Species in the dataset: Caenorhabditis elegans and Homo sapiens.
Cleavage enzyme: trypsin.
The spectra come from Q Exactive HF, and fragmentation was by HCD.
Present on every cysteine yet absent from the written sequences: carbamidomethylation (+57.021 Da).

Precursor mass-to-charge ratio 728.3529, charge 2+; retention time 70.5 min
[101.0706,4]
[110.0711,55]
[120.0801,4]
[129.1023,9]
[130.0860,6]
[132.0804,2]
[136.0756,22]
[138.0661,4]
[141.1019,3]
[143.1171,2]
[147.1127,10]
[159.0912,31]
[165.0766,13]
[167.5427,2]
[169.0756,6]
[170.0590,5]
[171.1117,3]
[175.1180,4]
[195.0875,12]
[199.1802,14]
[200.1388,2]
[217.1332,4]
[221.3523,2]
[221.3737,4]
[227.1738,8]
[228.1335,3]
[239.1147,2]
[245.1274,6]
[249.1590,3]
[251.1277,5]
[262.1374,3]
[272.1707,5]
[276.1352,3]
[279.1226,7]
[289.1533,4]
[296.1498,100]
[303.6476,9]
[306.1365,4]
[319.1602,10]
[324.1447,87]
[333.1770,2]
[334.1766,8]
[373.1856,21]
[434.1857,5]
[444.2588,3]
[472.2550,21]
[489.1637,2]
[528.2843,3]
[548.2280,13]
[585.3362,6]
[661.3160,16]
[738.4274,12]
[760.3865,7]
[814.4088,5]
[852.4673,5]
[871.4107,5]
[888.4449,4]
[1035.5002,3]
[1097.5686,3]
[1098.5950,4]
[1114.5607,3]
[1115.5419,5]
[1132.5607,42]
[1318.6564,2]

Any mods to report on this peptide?
No modifications to list.

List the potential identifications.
{"HWPFQVINDGDK": "confident"}

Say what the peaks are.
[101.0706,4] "immonium Q"
[110.0711,55] "immonium H"
[120.0801,4] "immonium F"
[129.1023,9] "y1-H2O"
[130.0860,6] "y1-NH3"
[132.0804,2] "?"
[136.0756,22] "?"
[138.0661,4] "?"
[141.1019,3] "?"
[143.1171,2] "?"
[147.1127,10] "y1"
[159.0912,31] "immonium W"
[165.0766,13] "?"
[167.5427,2] "?"
[169.0756,6] "?"
[170.0590,5] "?"
[171.1117,3] "?"
[175.1180,4] "?"
[195.0875,12] "?"
[199.1802,14] "?"
[200.1388,2] "internal-QV-CO"
[217.1332,4] "internal-PF-CO"
[221.3523,2] "?"
[221.3737,4] "?"
[227.1738,8] "?"
[228.1335,3] "internal-QV"
[239.1147,2] "?"
[245.1274,6] "internal-PF"
[249.1590,3] "?"
[251.1277,5] "?"
[262.1374,3] "y2"
[272.1707,5] "?"
[276.1352,3] "internal-FQ"
[279.1226,7] "?"
[289.1533,4] "?"
[296.1498,100] "a2"
[303.6476,9] "?"
[306.1365,4] "b2-H2O"
[319.1602,10] "y3"
[324.1447,87] "b2"
[333.1770,2] "?"
[334.1766,8] "?"
[373.1856,21] "internal-PFQ"
[434.1857,5] "y4"
[444.2588,3] "?"
[472.2550,21] "internal-PFQV"
[489.1637,2] "?"
[528.2843,3] "?"
[548.2280,13] "y5"
[585.3362,6] "internal-PFQVI"
[661.3160,16] "y6"
[738.4274,12] "?"
[760.3865,7] "y7"
[814.4088,5] "?"
[852.4673,5] "?"
[871.4107,5] "y8-NH3"
[888.4449,4] "y8"
[1035.5002,3] "y9"
[1097.5686,3] "?"
[1098.5950,4] "?"
[1114.5607,3] "y10-H2O"
[1115.5419,5] "y10-NH3"
[1132.5607,42] "y10"
[1318.6564,2] "y11"